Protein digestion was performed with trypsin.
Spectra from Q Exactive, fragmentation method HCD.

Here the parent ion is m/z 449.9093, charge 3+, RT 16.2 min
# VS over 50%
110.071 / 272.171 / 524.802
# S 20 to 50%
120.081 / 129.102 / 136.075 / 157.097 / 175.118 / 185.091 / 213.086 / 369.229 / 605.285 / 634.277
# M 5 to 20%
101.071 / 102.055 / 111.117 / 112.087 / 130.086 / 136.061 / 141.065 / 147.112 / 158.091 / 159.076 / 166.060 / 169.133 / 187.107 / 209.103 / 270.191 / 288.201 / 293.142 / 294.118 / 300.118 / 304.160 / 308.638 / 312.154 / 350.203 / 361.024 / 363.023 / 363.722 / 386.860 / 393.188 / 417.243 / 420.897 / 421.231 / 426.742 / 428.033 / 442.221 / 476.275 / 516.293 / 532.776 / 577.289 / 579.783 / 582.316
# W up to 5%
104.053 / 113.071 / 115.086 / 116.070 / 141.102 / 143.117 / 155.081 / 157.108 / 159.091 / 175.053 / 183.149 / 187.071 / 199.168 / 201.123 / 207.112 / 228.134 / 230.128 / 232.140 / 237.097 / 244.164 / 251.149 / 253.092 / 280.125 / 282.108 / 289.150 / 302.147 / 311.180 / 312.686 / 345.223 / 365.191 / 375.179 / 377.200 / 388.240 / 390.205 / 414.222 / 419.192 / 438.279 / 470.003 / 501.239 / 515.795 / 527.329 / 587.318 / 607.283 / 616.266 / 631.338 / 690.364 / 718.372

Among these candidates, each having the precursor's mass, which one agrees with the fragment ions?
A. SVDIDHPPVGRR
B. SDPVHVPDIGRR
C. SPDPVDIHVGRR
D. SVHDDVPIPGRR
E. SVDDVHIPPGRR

SPDPVDIHVGRR, labeled C. The b and y ion matches total 3 for A, 4 for B, 10 for C, 3 for D and 3 for E.

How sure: 99%
Assignments:
| m/z | ion |
|---|---|
| 524.802 | y9++ |
| 110.071 | imm. H |
| 175.118 | y1 |
| 369.229 | y6++ |
| 157.097 | a2 |
| 185.091 | b2 |
| 582.316 | y10++ |
| 350.203 | y9+++ |
| 300.118 | b3 |
| 426.742 | y7++ |
| 112.087 | imm. R-NH3 |
| 421.231 | y11+++ isotope |
| 476.275 | y8++ |
| 158.091 | y1-NH3 |
| 312.154 | int. DPV |
| 516.293 | y9-NH3++ |
| 420.897 | y11+++ |
| 515.795 | y9-H2O++ |
| 157.108 | y1-H2O |
| 282.108 | b3-H2O |
| 388.240 | y3 |
| 312.686 | y5++ |